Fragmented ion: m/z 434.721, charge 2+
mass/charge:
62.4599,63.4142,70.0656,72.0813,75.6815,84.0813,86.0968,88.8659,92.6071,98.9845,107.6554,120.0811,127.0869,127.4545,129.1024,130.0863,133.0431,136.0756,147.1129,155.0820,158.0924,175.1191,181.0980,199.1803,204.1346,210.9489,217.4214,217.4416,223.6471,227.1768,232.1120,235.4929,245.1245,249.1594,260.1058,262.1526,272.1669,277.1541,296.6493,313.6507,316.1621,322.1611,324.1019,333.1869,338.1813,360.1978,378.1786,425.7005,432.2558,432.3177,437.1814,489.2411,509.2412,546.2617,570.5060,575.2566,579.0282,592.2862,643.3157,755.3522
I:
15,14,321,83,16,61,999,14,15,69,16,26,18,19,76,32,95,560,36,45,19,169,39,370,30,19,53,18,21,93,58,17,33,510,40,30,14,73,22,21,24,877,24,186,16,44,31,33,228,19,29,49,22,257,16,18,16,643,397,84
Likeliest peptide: LYC[Carbamidomethyl]VASR
Confidence in the match: 0.99
Modifications: carbamidomethylation on C3
Elemental formula: C37H61N11O11S
Theoretical neutral mass: 867.4273 Da
Neutral mass: 867.427 Da
Stretches of unproven order: none
Ions assigned: 175.1191 = y1; 262.1526 = y2; 333.1869 = y3; 432.2558 = y4; 592.2862 = y5; 296.6493 = y5^2; 755.3522 = y6; 378.1786 = y6^2; 277.1541 = b2; 437.1814 = b3; 158.0924 = y1-NH3; 245.1245 = y2-NH3; 316.1621 = y3-NH3; 575.2566 = y5-NH3; 249.1594 = a2; 232.1120 = int(C[Carbamidomethyl]V-CO); 260.1058 = int(C[Carbamidomethyl]V); 324.1019 = int(YC[Carbamidomethyl]); 72.0813 = immonium V; 86.0968 = immonium L/I; 133.0431 = immonium C(cam); 136.0756 = immonium Y

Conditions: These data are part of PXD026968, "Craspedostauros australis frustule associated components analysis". Sample source (organism): Craspedostauros australis. Proteolysis was carried out with trypsin. Instrument for these spectra: Q Exactive HF.